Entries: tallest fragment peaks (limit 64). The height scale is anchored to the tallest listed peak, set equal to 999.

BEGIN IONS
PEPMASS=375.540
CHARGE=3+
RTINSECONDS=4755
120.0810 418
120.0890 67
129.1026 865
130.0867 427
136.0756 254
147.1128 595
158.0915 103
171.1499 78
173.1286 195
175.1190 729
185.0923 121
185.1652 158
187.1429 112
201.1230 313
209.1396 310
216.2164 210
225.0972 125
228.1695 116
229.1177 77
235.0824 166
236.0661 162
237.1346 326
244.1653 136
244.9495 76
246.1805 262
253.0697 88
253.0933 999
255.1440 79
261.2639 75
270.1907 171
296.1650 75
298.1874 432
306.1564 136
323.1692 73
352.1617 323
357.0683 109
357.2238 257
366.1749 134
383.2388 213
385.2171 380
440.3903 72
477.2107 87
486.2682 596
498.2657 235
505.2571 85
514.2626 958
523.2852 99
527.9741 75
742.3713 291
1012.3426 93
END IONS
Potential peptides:
1. [Formyl]-LRSEIDHVK	weak
2. LRS[Formyl]EIDHVK	very weak
Positional isomers that this scan does not fully resolve.
Identified fragments (top candidate): y1-H2O at 129.1026 | y1-NH3 at 130.0867 | y1 at 147.1128 | y2-H2O at 228.1695 | y2 at 246.1805 | a2 at 270.1907 | b2 at 298.1874 | int(DHV) at 352.1617 | a3 at 357.2238 | int(IDH) at 366.1749 | y3 at 383.2388 | b3 at 385.2171 | a4 at 486.2682 | y4 at 498.2657 | b4 at 514.2626 | b6 at 742.3713

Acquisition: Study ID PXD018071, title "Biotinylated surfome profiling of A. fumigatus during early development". The sample was obtained from Aspergillus fumigatus CEA10. Sample conditions: strain: CEA10; extract: SDS buffer extract. Protease for the digest: trypsin. Acquisition instrument: Q Exactive HF.